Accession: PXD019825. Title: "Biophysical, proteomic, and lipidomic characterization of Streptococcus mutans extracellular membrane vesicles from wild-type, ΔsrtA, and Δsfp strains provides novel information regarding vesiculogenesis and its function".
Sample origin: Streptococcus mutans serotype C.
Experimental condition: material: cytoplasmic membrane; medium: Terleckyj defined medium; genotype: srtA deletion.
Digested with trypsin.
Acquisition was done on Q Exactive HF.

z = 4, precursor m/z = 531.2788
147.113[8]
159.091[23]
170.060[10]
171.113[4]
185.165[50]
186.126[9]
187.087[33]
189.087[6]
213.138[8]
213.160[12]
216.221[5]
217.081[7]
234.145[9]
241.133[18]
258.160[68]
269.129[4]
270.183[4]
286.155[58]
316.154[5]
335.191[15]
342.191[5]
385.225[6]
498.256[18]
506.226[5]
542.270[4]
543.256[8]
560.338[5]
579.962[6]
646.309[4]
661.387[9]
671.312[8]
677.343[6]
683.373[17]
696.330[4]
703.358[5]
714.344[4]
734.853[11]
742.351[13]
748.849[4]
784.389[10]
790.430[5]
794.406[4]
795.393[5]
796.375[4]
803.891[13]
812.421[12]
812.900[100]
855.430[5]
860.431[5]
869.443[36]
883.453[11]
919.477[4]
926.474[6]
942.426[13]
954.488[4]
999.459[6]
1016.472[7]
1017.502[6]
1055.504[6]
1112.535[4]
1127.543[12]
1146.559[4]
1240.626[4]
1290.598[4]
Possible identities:
1. VWVIGVDRDQAAEGKYTSK (99%)
Calculated mass: 2121.0855 Da; Precursor error: +0.3 ppm; Protein: BMP family protein (lpp, Q4U3W7); Protein positions: 252-270; Precursor neutral mass: 2121.086 Da; Residues whose order the peaks leave open: V1-W2, R8-Q10, G14-K15
Assignments: [(812.900, "y15²⁺"), (258.160, "a2"), (286.155, "b2"), (185.165, "internal VI-CO"), (869.443, "y16²⁺"), (159.091, "imm(W)"), (498.256, "y4"), (683.373, "y6"), (335.191, "y3"), (803.891, "y15-H2O²⁺"), (812.421, "y7"), (213.160, "internal VI"), (883.453, "y8"), (734.853, "y13²⁺"), (784.389, "y14²⁺"), (186.126, "internal GK"), (234.145, "y2"), (147.113, "y1"), (677.343, "y12²⁺"), (579.962, "y16³⁺"), (189.087, "internal TS"), (385.225, "b3"), (860.431, "y16-H2O²⁺"), (795.393, "y7-NH3"), (342.191, "y6²⁺"), (171.113, "internal IG"), (954.488, "y9"), (542.270, "y15³⁺"), (794.406, "y7-H2O"), (270.183, "internal VIG")]